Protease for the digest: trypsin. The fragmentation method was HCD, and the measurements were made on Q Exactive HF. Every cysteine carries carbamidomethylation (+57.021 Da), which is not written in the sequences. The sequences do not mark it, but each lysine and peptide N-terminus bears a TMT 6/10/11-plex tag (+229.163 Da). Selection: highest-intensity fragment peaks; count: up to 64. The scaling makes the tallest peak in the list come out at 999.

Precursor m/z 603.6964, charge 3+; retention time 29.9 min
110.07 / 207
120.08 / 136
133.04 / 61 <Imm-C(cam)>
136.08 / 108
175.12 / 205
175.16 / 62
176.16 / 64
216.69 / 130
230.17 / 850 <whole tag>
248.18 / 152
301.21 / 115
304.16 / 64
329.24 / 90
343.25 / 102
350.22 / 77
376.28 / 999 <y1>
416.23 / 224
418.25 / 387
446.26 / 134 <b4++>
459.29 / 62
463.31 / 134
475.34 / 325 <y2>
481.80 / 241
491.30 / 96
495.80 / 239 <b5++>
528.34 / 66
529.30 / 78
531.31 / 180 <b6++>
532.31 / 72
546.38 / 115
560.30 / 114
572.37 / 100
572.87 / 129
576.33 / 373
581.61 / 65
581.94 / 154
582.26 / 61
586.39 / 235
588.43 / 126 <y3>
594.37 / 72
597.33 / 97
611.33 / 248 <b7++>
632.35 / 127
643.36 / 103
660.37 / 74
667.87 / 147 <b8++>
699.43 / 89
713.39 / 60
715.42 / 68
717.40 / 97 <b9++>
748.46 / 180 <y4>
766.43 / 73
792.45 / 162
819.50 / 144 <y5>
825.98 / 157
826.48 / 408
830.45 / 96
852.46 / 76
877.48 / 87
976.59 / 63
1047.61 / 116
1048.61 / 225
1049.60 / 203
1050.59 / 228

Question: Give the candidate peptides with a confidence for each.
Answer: {"KCSGVACLVK": "high, 99%"}

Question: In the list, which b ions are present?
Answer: b4, b5, b6, b7, b8 and b9.

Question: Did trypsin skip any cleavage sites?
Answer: It contains 1, located after K1.

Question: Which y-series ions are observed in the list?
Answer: y1, y2, y3, y4 and y5.

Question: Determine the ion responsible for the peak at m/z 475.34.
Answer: The peak at m/z 475.34 is the ion y2, which here means the last 2 residues (VK), charge 1+.